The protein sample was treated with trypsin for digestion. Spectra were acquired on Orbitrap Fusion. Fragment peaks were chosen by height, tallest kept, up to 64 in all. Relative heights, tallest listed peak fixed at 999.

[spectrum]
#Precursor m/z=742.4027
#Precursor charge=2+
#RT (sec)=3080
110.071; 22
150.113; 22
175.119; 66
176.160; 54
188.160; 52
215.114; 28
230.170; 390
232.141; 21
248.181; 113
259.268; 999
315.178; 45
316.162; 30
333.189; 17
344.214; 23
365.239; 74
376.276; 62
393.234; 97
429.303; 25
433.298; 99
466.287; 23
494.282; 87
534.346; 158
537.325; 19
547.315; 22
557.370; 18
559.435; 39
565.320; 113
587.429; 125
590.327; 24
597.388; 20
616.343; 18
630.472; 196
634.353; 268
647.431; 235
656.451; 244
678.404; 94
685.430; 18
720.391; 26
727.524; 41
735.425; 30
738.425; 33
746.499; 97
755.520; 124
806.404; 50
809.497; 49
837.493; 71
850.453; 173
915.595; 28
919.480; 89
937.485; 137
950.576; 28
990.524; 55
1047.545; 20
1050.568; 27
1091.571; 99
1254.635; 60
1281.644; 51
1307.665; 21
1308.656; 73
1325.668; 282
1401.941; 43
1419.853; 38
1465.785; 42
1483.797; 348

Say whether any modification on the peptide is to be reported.
Yes (a TMT 6/10/11-plex tag on the N-terminus).

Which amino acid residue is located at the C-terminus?
Arginine, i.e. R.

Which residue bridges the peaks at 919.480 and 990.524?
A residue mass of 71.037, that of alanine (A), matches the observed gap of 71.044.

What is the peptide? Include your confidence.
(+229.16)-YTALGDSLTTGR
Certainty: firm

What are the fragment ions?
175.119: y1; 215.114: y2-NH3; 230.170: intact tag; 232.141: y2; 315.178: y3-H2O; 316.162: y3-NH3; 333.189: y3; 365.239: a1; 393.234: b1; 466.287: a2; 494.282: b2; 537.325: a3; 547.315: y5; 565.320: b3; 616.343: y6-H2O; 634.353: y6; 678.404: b4; 735.425: b5; 806.404: y8; 850.453: b6; 919.480: y9; 937.485: b7; 990.524: y10; 1050.568: b8; 1091.571: y11; 1483.797: prec